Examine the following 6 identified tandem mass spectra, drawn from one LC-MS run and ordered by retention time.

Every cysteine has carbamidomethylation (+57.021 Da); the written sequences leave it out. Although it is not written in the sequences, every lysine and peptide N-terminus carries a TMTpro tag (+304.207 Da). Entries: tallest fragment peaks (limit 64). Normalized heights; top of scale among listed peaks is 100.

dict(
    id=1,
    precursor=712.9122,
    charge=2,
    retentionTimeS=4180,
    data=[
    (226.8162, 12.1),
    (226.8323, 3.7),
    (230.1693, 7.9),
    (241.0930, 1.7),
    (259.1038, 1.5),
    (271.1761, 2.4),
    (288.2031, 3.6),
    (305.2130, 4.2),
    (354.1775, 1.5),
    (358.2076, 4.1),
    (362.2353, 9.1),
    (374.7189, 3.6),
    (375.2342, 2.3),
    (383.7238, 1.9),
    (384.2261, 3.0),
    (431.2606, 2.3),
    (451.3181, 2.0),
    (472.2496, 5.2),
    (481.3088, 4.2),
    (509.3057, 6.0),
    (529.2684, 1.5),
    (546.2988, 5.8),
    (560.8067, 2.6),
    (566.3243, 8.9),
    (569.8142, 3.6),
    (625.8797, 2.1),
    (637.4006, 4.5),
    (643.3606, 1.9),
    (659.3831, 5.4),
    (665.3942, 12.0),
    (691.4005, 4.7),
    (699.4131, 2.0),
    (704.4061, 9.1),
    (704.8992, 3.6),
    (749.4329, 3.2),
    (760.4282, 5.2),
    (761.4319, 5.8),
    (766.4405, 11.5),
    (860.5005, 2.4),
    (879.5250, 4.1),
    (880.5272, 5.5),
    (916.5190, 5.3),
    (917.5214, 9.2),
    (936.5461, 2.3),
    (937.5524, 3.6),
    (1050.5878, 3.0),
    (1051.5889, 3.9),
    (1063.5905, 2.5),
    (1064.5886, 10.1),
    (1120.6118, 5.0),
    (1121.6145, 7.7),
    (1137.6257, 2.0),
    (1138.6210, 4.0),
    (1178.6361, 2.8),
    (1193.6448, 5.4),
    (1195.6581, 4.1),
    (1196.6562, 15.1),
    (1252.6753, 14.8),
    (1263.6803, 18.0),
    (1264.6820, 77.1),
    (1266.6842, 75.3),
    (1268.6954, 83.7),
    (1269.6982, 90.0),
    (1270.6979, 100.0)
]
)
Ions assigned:
m/z 288.2031: y2
m/z 375.2342: y3
m/z 546.2988: y5
m/z 659.3831: y6
m/z 760.4282: y7
m/z 916.5190: y9
m/z 1063.5905: y10
m/z 362.2353: b1
m/z 509.3057: b2
m/z 566.3243: b3
m/z 665.3942: b4
m/z 766.4405: b5
m/z 879.5250: b6
m/z 936.5461: b7
m/z 1050.5878: b8
m/z 1137.6257: b9
m/z 271.1761: y2-NH3
m/z 358.2076: y3-NH3
m/z 472.2496: y4-NH3
m/z 529.2684: y5-NH3
m/z 481.3088: a2
m/z 637.4006: a4
m/z 305.2130: intact tag
m/z 1051.5889: b8 isotope
Best candidate: GFGVTLGNSLR
ID confidence: 0.99
Intensity explained: 16%
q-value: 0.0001
Observed mass: 1423.810 Da
Residues the ladder does not order: L10-R11

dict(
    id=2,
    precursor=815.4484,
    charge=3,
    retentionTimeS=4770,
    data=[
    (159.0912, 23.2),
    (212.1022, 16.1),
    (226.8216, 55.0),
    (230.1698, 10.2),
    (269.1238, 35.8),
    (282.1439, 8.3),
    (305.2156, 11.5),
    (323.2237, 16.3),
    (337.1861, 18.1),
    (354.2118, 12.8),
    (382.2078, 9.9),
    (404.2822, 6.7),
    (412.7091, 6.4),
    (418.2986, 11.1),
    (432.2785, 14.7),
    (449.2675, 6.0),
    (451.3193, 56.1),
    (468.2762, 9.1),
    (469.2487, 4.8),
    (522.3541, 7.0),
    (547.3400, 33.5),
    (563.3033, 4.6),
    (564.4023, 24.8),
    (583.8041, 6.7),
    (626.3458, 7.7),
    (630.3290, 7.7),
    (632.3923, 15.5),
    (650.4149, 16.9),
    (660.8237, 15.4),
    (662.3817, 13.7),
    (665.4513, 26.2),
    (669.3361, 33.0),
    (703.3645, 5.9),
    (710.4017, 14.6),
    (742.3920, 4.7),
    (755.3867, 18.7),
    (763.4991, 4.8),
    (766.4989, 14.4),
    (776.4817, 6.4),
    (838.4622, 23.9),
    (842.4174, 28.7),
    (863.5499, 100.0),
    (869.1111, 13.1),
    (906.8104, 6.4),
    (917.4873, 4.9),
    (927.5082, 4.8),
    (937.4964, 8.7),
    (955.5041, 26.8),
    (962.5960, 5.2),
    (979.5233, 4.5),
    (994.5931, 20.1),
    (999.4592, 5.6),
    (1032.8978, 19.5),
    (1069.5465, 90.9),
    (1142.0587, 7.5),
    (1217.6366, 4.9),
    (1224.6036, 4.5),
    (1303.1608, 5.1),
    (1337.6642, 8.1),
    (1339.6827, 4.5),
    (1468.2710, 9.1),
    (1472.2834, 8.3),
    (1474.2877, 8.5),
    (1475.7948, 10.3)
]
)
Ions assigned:
m/z 451.3193: y1
m/z 564.4023: y2
m/z 665.4513: y3
m/z 766.4989: y4
m/z 863.5499: y5
m/z 432.2785: y5++
m/z 994.5931: y6
m/z 468.2762: b1
m/z 626.3458: b3
m/z 755.3867: b4
m/z 842.4174: b5
m/z 955.5041: b6
m/z 1069.5465: b7
m/z 1337.6642: b10
m/z 937.4964: b6-H2O
m/z 927.5082: a6
m/z 212.1022: int. NP
m/z 269.1238: int. PNG
m/z 382.2078: int. PNGL
m/z 305.2156: intact tag
Best candidate: YGTESLNPNGLMPTTLK
ID confidence: 0.99
Intensity explained: 51%
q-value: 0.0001
Observed mass: 2443.323 Da
Residues the ladder does not order: G2-T3, P8-G10

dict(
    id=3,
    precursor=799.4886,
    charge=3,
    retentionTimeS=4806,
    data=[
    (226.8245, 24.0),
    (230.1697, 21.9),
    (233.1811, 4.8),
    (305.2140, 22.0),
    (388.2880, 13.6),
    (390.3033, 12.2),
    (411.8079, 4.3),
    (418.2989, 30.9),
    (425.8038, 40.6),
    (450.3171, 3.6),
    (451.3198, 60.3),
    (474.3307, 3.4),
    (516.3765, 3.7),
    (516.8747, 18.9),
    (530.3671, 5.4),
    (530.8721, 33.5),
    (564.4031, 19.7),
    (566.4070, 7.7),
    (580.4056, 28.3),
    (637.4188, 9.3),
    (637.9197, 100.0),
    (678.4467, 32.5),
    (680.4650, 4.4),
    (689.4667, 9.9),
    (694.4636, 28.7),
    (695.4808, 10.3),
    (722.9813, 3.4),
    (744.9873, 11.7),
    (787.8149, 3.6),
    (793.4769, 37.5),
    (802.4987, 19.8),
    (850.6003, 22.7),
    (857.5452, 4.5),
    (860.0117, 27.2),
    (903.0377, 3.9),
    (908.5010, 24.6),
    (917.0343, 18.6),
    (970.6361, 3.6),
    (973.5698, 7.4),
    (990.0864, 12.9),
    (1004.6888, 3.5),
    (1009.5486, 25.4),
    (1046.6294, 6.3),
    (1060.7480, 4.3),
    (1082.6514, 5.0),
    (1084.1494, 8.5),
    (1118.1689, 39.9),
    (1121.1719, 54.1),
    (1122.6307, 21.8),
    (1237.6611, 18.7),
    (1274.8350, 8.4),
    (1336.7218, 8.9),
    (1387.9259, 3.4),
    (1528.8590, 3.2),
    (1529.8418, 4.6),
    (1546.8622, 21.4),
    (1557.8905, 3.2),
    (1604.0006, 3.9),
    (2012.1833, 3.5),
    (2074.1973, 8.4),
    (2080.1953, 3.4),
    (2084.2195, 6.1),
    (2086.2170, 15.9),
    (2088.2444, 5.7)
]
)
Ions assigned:
m/z 451.3198: y1
m/z 564.4031: y2
m/z 678.4467: y3
m/z 793.4769: y4
m/z 908.5010: y5
m/z 1009.5486: y6
m/z 1122.6307: y7
m/z 1237.6611: y8
m/z 1336.7218: y9
m/z 1546.8622: y11
m/z 990.0864: y12++
m/z 418.2989: b1
m/z 850.6003: b2
m/z 425.8038: b2++
m/z 474.3307: b3++
m/z 530.8721: b4++
m/z 580.4056: b5++
m/z 1274.8350: b6
m/z 637.9197: b6++
m/z 1387.9259: b7
m/z 694.4636: b7++
m/z 744.9873: b8++
m/z 1604.0006: b9
m/z 802.4987: b9++
m/z 860.0117: b10++
m/z 917.0343: b11++
m/z 973.5698: b12++
m/z 1528.8590: y11-H2O
m/z 1529.8418: y11-NH3
m/z 390.3033: a1
m/z 305.2140: intact tag
Best candidate: IKPIVDLTDDNLK
ID confidence: 0.90
Alternatives: IKPLVDLTDDNLK (0.10)
I/L variants: identical fragment masses.
Intensity explained: 68%
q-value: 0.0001
Observed mass: 2395.444 Da
Residues the ladder does not order: none

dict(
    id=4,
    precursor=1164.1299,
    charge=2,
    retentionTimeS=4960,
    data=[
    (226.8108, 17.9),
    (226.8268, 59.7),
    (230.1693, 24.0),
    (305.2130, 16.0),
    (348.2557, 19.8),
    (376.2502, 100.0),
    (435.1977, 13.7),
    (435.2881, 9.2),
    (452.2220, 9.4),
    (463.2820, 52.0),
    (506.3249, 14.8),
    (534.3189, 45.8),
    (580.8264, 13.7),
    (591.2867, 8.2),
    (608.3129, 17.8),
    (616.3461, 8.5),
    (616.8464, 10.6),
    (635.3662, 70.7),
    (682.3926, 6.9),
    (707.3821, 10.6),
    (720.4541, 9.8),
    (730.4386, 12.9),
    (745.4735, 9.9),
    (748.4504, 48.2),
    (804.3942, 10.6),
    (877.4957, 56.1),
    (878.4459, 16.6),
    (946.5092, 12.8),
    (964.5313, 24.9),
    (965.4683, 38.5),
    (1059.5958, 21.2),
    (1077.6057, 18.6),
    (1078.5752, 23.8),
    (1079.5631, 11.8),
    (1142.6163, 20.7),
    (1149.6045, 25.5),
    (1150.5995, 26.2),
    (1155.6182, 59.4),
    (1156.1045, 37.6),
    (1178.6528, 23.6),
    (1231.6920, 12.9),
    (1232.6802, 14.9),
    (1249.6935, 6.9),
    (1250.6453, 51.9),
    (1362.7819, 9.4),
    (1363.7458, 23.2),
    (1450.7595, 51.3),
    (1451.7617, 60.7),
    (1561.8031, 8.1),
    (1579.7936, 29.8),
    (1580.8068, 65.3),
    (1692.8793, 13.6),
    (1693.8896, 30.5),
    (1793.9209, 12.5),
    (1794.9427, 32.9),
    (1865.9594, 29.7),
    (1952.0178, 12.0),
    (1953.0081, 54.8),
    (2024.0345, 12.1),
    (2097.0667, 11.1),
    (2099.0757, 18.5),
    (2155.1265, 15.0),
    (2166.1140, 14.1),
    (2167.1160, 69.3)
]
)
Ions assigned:
m/z 452.2220: y3
m/z 608.3129: y5
m/z 707.3821: y6
m/z 878.4459: y8
m/z 965.4683: y9
m/z 1149.6045: y11
m/z 1250.6453: y12
m/z 1450.7595: y14
m/z 1579.7936: y15
m/z 1692.8793: y16
m/z 1793.9209: y17
m/z 1952.0178: y19
m/z 376.2502: b1
m/z 463.2820: b2
m/z 534.3189: b3
m/z 635.3662: b4
m/z 748.4504: b5
m/z 877.4957: b6
m/z 964.5313: b7
m/z 1077.6057: b8
m/z 1178.6528: b9
m/z 1249.6935: b10
m/z 1362.7819: b11
m/z 435.1977: y3-NH3
m/z 591.2867: y5-NH3
m/z 804.3942: y7-NH3
m/z 1561.8031: y15-H2O
m/z 730.4386: b5-H2O
m/z 946.5092: b7-H2O
m/z 1059.5958: b8-H2O
m/z 1231.6920: b10-H2O
m/z 348.2557: a1
m/z 435.2881: a2
m/z 506.3249: a3
m/z 720.4541: a5
m/z 1155.6182: p-NH3++
m/z 305.2130: intact tag
m/z 1150.5995: y11 isotope
m/z 1451.7617: y14 isotope
Best candidate: ASATIESLTALSGNVGVNYR
ID confidence: 0.99
Intensity explained: 63%
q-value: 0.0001
Observed mass: 2326.245 Da
Residues the ladder does not order: G13-N14, G16-V17, N18-R20

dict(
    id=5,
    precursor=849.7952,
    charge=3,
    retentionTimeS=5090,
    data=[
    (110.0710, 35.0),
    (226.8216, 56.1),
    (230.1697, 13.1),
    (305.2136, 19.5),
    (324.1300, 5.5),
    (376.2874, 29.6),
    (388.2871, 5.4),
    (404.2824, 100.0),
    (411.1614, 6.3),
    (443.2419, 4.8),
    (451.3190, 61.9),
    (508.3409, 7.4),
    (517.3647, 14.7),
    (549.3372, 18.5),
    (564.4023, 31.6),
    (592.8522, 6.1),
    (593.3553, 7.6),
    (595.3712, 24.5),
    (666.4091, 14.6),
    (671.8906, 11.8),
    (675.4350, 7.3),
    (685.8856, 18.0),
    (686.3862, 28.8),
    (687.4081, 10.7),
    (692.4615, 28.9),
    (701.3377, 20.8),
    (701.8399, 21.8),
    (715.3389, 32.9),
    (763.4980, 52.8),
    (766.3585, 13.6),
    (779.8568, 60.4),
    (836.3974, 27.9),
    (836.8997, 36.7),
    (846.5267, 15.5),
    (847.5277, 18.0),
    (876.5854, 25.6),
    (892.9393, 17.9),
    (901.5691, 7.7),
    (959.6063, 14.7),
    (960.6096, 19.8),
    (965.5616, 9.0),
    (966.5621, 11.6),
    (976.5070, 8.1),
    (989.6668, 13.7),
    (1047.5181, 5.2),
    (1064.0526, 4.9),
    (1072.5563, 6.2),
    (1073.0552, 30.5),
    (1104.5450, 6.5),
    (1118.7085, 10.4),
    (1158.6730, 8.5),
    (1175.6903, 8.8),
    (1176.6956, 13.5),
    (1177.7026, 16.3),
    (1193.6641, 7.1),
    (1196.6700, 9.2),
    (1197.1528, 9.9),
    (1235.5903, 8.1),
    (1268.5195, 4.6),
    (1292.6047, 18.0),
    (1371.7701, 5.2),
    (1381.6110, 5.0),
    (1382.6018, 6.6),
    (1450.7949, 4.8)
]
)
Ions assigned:
m/z 451.3190: y1
m/z 564.4023: y2
m/z 692.4615: y3
m/z 763.4980: y4
m/z 876.5854: y5
m/z 989.6668: y6
m/z 1118.7085: y7
m/z 1072.5563: y16++
m/z 404.2824: b1
m/z 687.4081: b3
m/z 1047.5181: b6
m/z 1104.5450: b7
m/z 1235.5903: b8
m/z 1292.6047: b9
m/z 715.3389: b10++
m/z 779.8568: b11++
m/z 836.3974: b12++
m/z 892.9393: b13++
m/z 675.4350: y3-NH3
m/z 376.2874: a1
m/z 324.1300: int. GHE
m/z 110.0710: immonium H
m/z 305.2136: intact tag
m/z 836.8997: b12++ isotope
Best candidate: VPWCEAGMGHELLAQLK
ID confidence: 0.99
Intensity explained: 55%
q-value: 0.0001
Observed mass: 2546.364 Da
Residues the ladder does not order: P2-W3, C4-A6
Probable co-eluting peptide: VIESLIHSGEPLGLEAGSK (3+, m/z 848.82): b2 517.3647, y3 595.3712, y4 666.4091, b5 846.5267, b6 959.6063, y7 965.5616, y9 1175.6903

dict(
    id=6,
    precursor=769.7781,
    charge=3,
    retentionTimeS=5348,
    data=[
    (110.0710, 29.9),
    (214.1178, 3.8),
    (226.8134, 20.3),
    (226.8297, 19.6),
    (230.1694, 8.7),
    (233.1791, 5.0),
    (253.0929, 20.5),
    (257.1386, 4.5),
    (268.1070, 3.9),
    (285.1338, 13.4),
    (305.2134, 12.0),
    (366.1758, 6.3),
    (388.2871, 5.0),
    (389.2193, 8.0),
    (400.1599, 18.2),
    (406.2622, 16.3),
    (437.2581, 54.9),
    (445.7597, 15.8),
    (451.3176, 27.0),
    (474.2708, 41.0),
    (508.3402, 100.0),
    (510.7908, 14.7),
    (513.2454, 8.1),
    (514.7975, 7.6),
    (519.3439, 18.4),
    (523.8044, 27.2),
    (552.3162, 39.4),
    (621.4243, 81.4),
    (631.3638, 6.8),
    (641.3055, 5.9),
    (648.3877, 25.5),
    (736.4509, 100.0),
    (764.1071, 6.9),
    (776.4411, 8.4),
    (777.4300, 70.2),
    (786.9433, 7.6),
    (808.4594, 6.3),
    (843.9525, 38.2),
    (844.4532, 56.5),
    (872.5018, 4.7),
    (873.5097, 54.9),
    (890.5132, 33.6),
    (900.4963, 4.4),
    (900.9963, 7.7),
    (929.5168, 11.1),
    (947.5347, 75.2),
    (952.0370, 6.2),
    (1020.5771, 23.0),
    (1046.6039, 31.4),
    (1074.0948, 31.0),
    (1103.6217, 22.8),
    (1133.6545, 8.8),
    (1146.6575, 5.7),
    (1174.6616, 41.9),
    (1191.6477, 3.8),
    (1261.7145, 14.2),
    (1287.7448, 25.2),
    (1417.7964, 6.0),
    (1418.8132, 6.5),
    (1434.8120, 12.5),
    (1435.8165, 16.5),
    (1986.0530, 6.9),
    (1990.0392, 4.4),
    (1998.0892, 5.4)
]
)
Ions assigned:
m/z 451.3176: y1
m/z 508.3402: y2
m/z 621.4243: y3
m/z 736.4509: y4
m/z 873.5097: y5
m/z 437.2581: y5++
m/z 1020.5771: y6
m/z 510.7908: y6++
m/z 1133.6545: y7
m/z 1261.7145: y9
m/z 631.3638: y9++
m/z 1417.7964: y11
m/z 406.2622: b1
m/z 519.3439: b2
m/z 648.3877: b3
m/z 777.4300: b4
m/z 890.5132: b5
m/z 947.5347: b6
m/z 1046.6039: b7
m/z 1103.6217: b8
m/z 1174.6616: b9
m/z 1287.7448: b10
m/z 1434.8120: b11
m/z 843.9525: b13++
m/z 900.4963: b14++
m/z 872.5018: b5-H2O
m/z 929.5168: b6-H2O
m/z 764.1071: p-NH3+++
m/z 214.1178: int. GVG
m/z 253.0929: int. HD
m/z 257.1386: int. FH-CO
m/z 285.1338: int. FH
m/z 366.1758: int. HDI
m/z 389.2193: int. GALF
m/z 400.1599: int. FHD
m/z 513.2454: int. LFHD
m/z 110.0710: immonium H
m/z 305.2134: intact tag
m/z 844.4532: b13++ isotope
m/z 900.9963: b14++ isotope
m/z 1435.8165: b11 isotope
Best candidate: TLEELGVGALFHDIGK
ID confidence: 0.99
Intensity explained: 80%
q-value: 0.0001
Observed mass: 2306.312 Da
Residues the ladder does not order: none

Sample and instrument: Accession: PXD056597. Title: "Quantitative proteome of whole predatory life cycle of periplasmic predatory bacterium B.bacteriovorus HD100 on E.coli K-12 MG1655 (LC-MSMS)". The sample analysed here came from Bdellovibrio bacteriovorus HD100. The sample: strain: HD100 and K-12 MG1655; material: cell pellet; genotype: wild type; medium: Ca/HEPES buffer. Cleavage enzyme: trypsin. Instrument | Orbitrap Fusion Lumos.